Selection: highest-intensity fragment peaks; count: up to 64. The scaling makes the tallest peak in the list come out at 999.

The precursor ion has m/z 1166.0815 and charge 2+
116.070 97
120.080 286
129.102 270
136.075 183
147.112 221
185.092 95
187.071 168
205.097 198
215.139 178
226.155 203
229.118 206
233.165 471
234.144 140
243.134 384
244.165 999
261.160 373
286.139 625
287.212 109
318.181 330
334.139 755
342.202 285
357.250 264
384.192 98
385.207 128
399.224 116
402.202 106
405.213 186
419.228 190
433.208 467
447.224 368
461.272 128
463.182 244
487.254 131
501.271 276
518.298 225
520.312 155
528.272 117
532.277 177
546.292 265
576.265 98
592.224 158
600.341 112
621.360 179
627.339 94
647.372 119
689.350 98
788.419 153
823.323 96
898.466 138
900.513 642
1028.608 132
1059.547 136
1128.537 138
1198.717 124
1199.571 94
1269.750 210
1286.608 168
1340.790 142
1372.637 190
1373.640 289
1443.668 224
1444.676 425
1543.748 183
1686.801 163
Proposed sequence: LFGEVVE(me)VASSADDNYTYLPK, very likely, 90%
Elemental formula: C106H159N23O36
Protein match: Phosphoserine aminotransferase (serC, A0A2D3L5L3)
Residues: 109-129
Taxon: Prevotella intermedia
Observed mass: 2330.148 Da
Order not shown by the fragments: L1-F2, V6-E7, V8-D14, N15-Y16
Annotation:
116.070 97 n/a
120.080 286 imm(F)
129.102 270 y1-H2O
136.075 183 imm(Y)
147.112 221 y1
185.092 95 n/a
187.071 168 GE internal
205.097 198 FG internal
215.139 178 VE(me)-CO internal
226.155 203 y2-H2O
229.118 206 EV internal
233.165 471 a2
234.144 140 n/a
243.134 384 VE(me) internal
244.165 999 y2
261.160 373 b2
286.139 625 GEV internal
287.212 109 n/a
318.181 330 b3
334.139 755 FGE internal
342.202 285 VVE(me) internal
357.250 264 y3
384.192 98 n/a
385.207 128 GEVV internal
399.224 116 n/a
402.202 106 n/a
405.213 186 n/a
419.228 190 a4
433.208 467 FGEV internal
447.224 368 b4
461.272 128 n/a
463.182 244 n/a
487.254 131 n/a
501.271 276 n/a
518.298 225 a5
520.312 155 y4
528.272 117 n/a
532.277 177 n/a
546.292 265 b5
576.265 98 n/a
592.224 158 n/a
600.341 112 n/a
621.360 179 y5
627.339 94 n/a
647.372 119 n/a
689.350 98 n/a
788.419 153 b7
823.323 96 n/a
898.466 138 y7
900.513 642 n/a
1028.608 132 n/a
1059.547 136 n/a
1128.537 138 n/a
1198.717 124 n/a
1199.571 94 n/a
1269.750 210 n/a
1286.608 168 n/a
1340.790 142 n/a
1372.637 190 n/a
1373.640 289 n/a
1443.668 224 n/a
1444.676 425 n/a
1543.748 183 n/a
1686.801 163 n/a

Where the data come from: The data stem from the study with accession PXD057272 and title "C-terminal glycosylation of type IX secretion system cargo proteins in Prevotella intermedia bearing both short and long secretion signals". Organism(s): Prevotella intermedia ATCC 25611 = DSM 20706. Protein cleavage by trypsin. Instrument used: Orbitrap Fusion Lumos.